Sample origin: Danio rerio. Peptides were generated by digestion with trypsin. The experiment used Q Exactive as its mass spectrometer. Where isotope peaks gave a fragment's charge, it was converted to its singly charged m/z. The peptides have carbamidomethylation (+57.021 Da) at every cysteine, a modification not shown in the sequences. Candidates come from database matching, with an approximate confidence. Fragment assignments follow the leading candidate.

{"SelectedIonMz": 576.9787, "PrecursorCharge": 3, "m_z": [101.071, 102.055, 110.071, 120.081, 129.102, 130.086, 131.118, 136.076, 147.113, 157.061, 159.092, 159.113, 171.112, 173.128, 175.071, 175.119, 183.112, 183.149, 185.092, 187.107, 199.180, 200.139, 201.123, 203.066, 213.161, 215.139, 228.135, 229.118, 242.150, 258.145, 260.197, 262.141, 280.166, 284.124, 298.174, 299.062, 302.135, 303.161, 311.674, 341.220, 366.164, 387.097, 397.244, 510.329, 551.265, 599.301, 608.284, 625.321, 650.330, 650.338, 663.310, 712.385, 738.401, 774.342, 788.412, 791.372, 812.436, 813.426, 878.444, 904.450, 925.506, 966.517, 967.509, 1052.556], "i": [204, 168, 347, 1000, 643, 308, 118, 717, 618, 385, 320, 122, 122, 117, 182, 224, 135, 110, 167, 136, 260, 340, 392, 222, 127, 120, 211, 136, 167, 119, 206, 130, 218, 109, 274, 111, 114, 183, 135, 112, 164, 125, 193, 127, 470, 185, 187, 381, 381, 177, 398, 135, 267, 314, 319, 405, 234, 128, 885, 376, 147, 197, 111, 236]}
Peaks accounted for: 147.113 (y1 +K), 260.197 (y2 +L), 625.321 (y5 +DSY), 738.401 (y6 +I), 966.517 (y8 +DL), 551.265 (b5), 650.338 (b6 +V), 878.444 (b8 +LD), 129.102 (y1-H2O), 130.086 (y1-NH3), 608.284 (y5-NH3), 242.150 (AAV internal), 110.071 (imm. H), 136.076 (imm. Y)
Best hit: DHRAAVLDLIDSYLK, probable
Modified residues: none; Elemental formula: C77H125N21O24; Share of listed intensity explained: 34%; Cleavages seen: 8 of 14; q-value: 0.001; Taxon: Danio rerio; Stretches of unproven order: D1-A5, D11-Y13
Apparently also in the isolation window: SDPSIVLLLQCDLQK, charge 3, m/z 576.98; its peaks: 203.066 (b2), 599.301 (b6), 663.310 (y5), 712.385 (b7), 791.372 (y6), 904.450 (y7)